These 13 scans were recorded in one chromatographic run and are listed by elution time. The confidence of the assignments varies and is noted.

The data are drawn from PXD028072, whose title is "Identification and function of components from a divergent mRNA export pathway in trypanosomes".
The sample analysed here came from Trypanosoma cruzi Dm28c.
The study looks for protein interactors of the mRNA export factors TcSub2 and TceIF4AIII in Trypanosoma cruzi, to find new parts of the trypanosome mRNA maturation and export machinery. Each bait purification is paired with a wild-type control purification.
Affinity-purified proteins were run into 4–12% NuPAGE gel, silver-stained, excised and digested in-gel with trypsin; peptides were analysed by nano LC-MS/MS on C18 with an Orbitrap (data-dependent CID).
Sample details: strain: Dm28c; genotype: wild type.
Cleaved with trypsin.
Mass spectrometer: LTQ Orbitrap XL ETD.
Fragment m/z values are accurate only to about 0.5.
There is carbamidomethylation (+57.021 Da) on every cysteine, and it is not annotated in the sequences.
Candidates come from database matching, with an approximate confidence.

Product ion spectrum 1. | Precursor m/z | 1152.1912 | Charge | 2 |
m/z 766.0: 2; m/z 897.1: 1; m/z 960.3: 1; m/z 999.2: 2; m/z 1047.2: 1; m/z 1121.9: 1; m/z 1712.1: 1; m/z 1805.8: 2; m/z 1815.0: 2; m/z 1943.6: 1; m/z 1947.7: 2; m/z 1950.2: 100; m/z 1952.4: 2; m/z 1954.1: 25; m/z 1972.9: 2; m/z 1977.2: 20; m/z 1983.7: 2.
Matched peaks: no ion series assigned
Candidate peptides: no confident match
Observed mass: 2302.368 Da

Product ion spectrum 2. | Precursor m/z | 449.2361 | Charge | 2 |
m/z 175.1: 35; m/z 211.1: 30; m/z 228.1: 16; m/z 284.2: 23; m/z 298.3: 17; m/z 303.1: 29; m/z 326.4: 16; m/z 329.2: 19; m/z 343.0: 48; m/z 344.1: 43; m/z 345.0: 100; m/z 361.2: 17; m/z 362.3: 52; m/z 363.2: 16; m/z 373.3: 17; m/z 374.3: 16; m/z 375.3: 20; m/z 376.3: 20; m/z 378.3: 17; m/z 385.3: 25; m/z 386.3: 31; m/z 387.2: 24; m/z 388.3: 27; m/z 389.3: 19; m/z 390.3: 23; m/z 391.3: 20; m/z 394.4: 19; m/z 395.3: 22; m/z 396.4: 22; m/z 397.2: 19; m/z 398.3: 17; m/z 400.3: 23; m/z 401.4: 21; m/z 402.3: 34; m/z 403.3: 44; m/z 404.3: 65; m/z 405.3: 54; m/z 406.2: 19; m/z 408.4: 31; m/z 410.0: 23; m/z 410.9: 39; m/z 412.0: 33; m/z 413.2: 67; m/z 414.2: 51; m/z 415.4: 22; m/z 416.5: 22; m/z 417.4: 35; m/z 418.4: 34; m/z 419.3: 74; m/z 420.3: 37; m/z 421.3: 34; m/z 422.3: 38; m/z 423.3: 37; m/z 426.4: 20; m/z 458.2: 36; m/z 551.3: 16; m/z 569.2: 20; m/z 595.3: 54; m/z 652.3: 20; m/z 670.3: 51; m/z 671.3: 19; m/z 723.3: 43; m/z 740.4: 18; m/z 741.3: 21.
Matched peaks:
  175.1 y1
  303.1 y2
  569.2 y4
  670.3 y5
  228.1 b2
  329.2 b3
  458.2 b4
  595.3 b5
  723.3 b6
  652.3 y5-H2O
  211.1 b2-NH3
  671.3 y5 M+1
Candidate peptides: {"ARTEHQR": "80%"}
Observed mass: 896.458 Da

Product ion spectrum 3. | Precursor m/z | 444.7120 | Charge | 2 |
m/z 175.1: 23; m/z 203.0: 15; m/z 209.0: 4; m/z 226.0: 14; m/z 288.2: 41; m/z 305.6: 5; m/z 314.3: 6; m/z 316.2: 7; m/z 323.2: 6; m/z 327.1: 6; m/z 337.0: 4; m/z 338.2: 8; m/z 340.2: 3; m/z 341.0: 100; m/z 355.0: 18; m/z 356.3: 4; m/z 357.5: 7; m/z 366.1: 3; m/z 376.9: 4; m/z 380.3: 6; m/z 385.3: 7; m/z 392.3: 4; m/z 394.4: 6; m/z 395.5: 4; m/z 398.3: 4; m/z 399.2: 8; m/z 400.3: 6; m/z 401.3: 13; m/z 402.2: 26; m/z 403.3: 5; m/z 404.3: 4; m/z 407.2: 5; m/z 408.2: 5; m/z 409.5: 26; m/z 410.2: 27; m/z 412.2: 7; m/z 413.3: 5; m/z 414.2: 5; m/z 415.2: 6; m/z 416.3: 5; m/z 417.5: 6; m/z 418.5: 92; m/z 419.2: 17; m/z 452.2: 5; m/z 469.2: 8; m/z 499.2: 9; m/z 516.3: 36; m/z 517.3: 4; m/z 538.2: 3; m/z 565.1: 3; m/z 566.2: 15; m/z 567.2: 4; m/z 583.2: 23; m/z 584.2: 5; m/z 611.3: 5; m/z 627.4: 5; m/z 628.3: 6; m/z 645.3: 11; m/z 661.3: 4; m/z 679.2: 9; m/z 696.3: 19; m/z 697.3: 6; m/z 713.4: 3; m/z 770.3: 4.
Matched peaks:
  175.1 y1
  288.2 y2
  402.2 y3
  516.3 y4
  645.3 y5
  499.2 y4-NH3
  627.4 y5-H2O
  226.0 b2-H2O
  355.0 b3-H2O
  469.2 b4-H2O
  583.2 b5-H2O
  696.3 b6-H2O
  403.3 y3 M+1
  517.3 y4 M+1
Candidate peptides: {"ENENNLR": "90%"}
Modified residues: none
Precursor error: -0.3 ppm
Observed mass: 887.409 Da

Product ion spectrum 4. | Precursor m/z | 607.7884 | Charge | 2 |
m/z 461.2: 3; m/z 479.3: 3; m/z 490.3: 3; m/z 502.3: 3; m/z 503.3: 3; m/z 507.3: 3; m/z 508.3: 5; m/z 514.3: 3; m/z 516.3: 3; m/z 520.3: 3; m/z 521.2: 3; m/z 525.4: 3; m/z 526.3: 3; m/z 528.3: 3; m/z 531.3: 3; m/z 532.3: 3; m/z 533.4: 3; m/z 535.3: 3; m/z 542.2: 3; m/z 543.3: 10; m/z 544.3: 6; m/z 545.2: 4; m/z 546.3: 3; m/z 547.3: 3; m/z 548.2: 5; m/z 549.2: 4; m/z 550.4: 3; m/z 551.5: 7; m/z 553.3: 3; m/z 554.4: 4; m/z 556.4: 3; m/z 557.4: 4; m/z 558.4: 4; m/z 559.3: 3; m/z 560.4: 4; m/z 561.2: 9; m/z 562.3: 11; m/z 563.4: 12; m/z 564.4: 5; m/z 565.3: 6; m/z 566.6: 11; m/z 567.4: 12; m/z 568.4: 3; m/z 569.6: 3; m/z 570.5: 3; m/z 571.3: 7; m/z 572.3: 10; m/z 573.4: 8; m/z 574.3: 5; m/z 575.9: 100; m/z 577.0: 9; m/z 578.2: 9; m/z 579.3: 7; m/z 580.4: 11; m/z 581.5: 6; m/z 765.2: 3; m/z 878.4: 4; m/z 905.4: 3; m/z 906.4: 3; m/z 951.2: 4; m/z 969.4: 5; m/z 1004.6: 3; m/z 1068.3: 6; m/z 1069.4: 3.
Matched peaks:
  461.2 y5
  969.4 b9
  1068.3 b10
  1069.4 b10 M+1
Candidate peptides: {"RMMM[Oxidation]TSGASVK": "30%", "RMM[Oxidation]MTSGASVK": "20%", "RM[Oxidation]MMTSGASVK": "15%"}
Observed mass: 1213.562 Da

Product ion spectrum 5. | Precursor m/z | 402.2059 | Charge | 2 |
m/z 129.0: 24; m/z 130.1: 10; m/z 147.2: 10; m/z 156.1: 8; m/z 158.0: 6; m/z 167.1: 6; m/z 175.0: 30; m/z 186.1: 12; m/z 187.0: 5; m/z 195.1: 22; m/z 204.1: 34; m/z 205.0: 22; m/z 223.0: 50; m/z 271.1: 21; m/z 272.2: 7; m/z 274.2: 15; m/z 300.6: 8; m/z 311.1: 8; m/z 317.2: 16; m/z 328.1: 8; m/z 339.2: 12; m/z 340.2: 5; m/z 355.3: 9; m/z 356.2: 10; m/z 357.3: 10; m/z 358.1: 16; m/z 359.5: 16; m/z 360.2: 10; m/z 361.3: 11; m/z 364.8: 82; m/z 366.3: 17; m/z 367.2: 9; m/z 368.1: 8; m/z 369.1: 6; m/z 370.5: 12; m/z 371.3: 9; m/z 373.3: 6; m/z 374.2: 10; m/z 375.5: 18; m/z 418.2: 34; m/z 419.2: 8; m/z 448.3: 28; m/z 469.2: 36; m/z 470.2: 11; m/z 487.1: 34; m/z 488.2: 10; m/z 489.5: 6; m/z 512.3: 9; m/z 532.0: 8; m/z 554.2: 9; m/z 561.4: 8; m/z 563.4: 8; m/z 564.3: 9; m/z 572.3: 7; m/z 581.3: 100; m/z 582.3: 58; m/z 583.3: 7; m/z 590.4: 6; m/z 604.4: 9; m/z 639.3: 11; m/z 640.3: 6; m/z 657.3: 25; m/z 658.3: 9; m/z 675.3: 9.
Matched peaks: no ion series assigned
Candidate peptides: unassigned
Observed mass: 802.397 Da

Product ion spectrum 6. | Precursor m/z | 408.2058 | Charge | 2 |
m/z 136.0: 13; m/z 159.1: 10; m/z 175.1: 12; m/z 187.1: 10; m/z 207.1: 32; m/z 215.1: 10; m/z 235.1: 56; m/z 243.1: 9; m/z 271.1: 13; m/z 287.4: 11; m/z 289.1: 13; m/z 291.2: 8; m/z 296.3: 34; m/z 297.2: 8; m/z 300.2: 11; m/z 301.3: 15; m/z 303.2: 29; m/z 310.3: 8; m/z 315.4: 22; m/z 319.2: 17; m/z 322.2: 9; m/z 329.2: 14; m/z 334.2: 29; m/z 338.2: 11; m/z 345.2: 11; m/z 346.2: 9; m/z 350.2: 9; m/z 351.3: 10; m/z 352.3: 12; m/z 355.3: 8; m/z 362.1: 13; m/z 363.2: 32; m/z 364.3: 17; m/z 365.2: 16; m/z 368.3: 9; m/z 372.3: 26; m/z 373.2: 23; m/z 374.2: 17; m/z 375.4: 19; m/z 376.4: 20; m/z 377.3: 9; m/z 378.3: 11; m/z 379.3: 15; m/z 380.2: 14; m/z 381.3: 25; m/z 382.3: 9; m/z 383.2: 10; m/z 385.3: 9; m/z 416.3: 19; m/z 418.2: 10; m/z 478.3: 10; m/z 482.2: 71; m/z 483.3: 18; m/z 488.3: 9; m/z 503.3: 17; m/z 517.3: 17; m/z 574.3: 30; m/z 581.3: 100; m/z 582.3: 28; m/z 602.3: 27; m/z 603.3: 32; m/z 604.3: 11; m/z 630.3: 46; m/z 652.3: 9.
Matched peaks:
  175.1 y1
  319.2 y3
  482.2 y4
  581.3 y5
  652.3 y6
  235.1 b2
  334.2 b3
  215.1 y2-NH3
  207.1 a2
  483.3 y4 M+1
  582.3 y5 M+1
Candidate peptides: {"YAVYSGR": "80%"}
Observed mass: 814.397 Da

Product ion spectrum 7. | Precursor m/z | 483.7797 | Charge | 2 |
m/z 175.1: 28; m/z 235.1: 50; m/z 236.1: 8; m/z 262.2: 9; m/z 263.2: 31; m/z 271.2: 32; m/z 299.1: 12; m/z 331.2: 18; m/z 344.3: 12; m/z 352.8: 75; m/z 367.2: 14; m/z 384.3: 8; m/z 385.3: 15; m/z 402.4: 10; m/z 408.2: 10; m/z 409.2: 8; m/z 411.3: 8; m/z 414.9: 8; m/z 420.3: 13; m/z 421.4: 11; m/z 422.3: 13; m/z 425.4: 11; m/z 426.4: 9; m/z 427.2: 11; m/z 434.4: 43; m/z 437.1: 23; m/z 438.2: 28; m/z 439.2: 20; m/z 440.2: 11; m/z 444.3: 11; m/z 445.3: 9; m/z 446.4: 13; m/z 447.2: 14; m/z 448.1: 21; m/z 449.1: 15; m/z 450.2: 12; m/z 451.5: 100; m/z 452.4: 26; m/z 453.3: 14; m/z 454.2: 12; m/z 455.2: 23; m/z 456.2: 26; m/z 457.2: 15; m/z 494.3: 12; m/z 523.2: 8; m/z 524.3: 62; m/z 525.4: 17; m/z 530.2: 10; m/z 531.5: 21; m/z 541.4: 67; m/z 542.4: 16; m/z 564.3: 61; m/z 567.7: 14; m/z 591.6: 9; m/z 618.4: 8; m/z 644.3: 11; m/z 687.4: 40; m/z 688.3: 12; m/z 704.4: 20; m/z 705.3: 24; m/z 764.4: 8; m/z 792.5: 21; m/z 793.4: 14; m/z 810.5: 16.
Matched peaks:
  175.1 y1
  331.2 y2
  444.3 y3
  541.4 y4
  271.2 y4 2+
  704.4 y5
  352.8 y5 2+
  434.4 y6 2+
  263.2 b2
  523.2 b4
  792.5 b6
  524.3 y4-NH3
  687.4 y5-NH3
  408.2 b3-H2O
  235.1 a2
  525.4 y4-NH3 M+1
  542.4 y4 M+1
  688.3 y5-NH3 M+1
  793.4 b6 M+1
Candidate peptides: {"VYYPLRR": "95%"}
Modified residues: none
Precursor error: +0.2 ppm
Observed mass: 965.545 Da

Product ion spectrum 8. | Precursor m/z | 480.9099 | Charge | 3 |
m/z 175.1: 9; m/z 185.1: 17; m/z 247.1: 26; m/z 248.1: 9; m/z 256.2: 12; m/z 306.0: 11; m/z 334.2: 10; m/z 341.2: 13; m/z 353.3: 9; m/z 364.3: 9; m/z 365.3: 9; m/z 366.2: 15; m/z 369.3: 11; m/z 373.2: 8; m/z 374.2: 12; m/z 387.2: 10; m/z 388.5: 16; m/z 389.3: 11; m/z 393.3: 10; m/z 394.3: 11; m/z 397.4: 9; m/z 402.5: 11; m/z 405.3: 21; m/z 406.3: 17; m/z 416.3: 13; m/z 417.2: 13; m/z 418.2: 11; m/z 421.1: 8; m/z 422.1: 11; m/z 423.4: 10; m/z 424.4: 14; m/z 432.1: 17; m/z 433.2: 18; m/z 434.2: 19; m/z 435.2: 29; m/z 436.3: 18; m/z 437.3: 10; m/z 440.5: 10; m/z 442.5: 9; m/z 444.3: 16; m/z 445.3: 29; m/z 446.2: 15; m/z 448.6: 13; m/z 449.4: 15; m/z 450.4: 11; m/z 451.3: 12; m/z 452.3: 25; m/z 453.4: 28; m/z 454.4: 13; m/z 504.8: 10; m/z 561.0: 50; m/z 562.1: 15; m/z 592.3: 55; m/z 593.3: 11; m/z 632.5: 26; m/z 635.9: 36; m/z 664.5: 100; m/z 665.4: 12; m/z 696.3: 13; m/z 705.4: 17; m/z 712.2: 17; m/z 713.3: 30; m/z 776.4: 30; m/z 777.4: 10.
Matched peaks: no ion series assigned
Candidate peptides: unidentified
Observed mass: 1439.708 Da

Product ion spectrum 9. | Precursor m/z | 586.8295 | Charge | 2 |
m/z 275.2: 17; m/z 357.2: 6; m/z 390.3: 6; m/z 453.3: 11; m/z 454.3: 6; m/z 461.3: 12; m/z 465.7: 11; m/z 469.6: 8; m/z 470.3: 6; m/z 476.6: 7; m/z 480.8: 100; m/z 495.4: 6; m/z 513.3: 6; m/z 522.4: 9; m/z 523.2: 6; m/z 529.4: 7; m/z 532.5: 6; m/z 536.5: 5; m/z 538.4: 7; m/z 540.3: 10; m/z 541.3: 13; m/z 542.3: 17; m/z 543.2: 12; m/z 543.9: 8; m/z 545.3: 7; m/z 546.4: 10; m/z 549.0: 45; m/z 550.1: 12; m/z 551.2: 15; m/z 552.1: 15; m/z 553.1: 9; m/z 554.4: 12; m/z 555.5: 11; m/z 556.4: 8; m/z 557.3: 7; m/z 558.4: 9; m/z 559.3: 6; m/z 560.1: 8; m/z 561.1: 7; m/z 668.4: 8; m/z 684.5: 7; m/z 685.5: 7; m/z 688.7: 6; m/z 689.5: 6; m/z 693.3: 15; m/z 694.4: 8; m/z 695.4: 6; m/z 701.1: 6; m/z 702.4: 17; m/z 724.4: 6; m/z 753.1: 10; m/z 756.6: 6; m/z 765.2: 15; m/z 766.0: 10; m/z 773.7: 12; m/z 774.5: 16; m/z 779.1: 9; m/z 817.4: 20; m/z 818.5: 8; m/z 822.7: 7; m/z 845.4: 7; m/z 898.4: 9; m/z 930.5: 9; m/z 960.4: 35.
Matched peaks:
  275.2 y2
  390.3 y3
  461.3 y4
  702.4 y6
  817.4 y7
  930.5 y8
  522.4 y9 2+
  898.4 b8
  685.5 y6-NH3
  453.3 b4-H2O
  818.5 y7 M+1
Candidate peptides: {"ELIDQIADKK": "99%"}
Modified residues: none
Precursor error: -0.3 ppm
From protein: DUF4139 domain-containing protein (TCDM_01508, V5DQS5)
Location: 108-117
Observed mass: 1171.644 Da

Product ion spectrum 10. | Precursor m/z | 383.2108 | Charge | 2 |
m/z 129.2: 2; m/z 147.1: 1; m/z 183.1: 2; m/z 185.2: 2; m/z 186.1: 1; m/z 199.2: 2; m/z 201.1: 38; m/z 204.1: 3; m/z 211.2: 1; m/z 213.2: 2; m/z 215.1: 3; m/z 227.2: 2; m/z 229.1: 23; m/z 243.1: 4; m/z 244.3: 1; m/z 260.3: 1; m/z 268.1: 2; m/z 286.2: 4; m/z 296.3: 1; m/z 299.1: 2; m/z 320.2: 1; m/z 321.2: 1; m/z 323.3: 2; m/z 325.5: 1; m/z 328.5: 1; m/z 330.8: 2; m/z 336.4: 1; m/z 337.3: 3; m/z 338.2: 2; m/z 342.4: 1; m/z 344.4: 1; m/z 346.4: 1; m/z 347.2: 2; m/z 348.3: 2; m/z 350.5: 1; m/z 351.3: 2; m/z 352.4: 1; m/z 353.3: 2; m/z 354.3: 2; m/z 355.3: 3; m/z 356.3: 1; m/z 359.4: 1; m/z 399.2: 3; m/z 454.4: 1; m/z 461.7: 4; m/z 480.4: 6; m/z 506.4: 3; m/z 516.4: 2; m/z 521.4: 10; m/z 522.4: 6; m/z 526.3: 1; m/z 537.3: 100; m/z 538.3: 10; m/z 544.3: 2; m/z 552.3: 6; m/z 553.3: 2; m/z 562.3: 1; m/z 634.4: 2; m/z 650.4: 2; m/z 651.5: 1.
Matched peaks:
  204.1 y2
  480.4 y4
  537.3 y5
  650.4 y6
  229.1 b2
  286.2 b3
  399.2 b4
  201.1 a2
  538.3 y5 M+1
Candidate peptides: {"DLGLYGK": "85%"}
Modified residues: none
Precursor error: +0.3 ppm
From protein: Ubiquinol-cytochrome c reductase subunit 7 (TCDM_13931, V5B398)
Location: 91-97
Observed mass: 764.407 Da

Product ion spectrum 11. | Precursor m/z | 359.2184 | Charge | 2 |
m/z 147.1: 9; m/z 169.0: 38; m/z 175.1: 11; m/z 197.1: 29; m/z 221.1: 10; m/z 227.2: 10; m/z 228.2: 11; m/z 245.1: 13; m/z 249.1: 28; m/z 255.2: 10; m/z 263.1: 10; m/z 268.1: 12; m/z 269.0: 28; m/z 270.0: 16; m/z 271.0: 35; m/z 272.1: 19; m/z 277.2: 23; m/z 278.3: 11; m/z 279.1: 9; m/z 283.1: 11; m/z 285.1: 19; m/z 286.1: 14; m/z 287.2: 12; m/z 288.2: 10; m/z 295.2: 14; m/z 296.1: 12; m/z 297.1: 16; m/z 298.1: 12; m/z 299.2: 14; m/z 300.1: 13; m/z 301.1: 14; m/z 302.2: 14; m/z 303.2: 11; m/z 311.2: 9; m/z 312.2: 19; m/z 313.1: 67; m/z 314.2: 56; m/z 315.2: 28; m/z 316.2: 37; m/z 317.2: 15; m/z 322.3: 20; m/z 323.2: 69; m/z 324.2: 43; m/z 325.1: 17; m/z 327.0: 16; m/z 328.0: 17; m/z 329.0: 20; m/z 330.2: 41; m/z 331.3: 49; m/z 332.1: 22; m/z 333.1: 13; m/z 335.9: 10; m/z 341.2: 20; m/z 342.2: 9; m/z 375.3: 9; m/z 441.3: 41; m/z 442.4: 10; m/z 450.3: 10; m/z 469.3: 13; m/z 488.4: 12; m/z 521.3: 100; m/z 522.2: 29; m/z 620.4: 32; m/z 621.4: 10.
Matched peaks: no ion series assigned
Candidate peptides: no confident match
Observed mass: 716.422 Da

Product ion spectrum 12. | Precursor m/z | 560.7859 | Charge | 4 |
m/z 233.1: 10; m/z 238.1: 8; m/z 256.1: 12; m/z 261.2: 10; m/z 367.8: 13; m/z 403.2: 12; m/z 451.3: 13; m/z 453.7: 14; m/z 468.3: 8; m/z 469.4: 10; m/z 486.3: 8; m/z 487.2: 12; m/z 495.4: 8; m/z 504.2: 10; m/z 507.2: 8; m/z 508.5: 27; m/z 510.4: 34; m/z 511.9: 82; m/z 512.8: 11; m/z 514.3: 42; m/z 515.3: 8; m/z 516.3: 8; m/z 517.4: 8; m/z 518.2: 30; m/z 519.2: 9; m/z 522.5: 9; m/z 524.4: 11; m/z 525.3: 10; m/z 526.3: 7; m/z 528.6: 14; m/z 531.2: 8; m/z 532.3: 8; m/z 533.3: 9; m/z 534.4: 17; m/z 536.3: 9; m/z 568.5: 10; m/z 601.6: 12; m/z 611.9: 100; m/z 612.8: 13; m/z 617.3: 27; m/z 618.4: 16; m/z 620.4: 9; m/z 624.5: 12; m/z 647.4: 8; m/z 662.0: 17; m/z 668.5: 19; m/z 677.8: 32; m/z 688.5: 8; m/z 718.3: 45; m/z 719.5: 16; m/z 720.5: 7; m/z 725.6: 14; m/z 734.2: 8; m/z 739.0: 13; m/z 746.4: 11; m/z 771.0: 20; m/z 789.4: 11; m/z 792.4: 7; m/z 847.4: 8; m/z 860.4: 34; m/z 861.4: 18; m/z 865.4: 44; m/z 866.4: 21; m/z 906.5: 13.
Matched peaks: no ion series assigned
Candidate peptides: no peptide assigned
Observed mass: 2239.114 Da

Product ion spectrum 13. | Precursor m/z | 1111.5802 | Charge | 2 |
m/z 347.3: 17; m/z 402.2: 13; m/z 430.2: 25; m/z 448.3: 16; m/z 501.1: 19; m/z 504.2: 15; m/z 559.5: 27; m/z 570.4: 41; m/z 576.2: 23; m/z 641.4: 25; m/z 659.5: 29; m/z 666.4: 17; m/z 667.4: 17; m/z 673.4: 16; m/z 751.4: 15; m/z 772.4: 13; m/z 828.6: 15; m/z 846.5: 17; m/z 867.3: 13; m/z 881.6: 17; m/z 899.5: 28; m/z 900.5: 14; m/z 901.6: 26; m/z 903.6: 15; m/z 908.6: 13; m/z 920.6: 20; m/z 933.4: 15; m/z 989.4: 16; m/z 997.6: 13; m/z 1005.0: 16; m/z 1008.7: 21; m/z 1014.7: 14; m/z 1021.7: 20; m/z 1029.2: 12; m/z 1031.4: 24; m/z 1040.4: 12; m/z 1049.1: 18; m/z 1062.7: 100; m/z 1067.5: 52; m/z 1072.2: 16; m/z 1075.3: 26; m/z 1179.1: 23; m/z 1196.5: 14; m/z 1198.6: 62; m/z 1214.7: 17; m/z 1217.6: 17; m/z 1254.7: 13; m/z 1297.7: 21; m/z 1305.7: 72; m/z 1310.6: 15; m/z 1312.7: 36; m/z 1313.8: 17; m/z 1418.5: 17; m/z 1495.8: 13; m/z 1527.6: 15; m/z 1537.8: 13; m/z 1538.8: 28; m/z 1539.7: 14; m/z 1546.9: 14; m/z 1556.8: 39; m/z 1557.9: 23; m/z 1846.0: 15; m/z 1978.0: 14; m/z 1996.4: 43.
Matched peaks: no ion series assigned
Candidate peptides: not identified
Observed mass: 2221.146 Da